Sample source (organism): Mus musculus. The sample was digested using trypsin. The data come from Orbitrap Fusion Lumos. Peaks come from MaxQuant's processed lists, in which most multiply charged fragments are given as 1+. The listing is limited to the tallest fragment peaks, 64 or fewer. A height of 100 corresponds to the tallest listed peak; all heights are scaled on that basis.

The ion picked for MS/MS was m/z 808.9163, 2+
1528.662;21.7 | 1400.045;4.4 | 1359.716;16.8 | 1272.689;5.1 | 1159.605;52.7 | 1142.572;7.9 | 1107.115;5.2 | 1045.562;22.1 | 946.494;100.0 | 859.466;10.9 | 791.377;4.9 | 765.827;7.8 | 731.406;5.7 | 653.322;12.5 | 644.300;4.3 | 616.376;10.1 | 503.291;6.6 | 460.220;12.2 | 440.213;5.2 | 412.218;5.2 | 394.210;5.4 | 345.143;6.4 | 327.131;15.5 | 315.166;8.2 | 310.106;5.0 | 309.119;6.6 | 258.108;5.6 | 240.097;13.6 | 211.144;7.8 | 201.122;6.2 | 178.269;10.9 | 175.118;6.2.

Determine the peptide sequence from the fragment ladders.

The neutral mass is 1615.818 Da for the 2+ precursor at m/z 808.9163.

The y ions, taken from the C-terminus, build up from water plus a proton (19.018):
y1 175.118: +156.100 = R
y 503.291: +328.173 = residues not identified by this step
y 616.376: +113.085 = L/I
y 731.406: +115.030 = D
y 859.466: +128.060 = Q
y 946.494: +87.028 = S
y 1045.562: +99.068 = V
y 1159.605: +114.043 = N
y 1272.689: +113.084 = L/I
y 1359.716: +87.027 = S
Taking the last y ion from MH+ leaves 257.11 = a gap that could be A + W, or E + Q

Reading from the N-terminal end, the b series starts at a proton (1.007):
b2 258.108: +257.101 = a gap that could be A + W, or C(+57.02) + P, or E + Q
b3 345.143: +87.035 = S

Together the steps give [257.101 Da]SLNVSQDL[328.173 Da]R, with each open stretch written as its mass. Mass does not tell L from I, so L stands for either.

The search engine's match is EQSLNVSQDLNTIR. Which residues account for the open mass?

Gap 257.101 -> EQ (257.101)
Gap 328.173 -> NTI (328.175)
Its calculated mass is 1615.817 Da, and the precursor gives 1615.818.

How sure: high, 99%
Peak annotations:
mz,ion
175.118,y1
201.122,internal SL
240.097,b2-H2O
258.108,b2
315.166,internal SLN
327.131,b3-H2O
345.143,b3
440.213,b4-H2O
503.291,y4
616.376,y5
653.322,b6-H2O
731.406,y6
859.466,y7
946.494,y8
1045.562,y9
1142.572,y10-NH3
1159.605,y10
1272.689,y11
1359.716,y12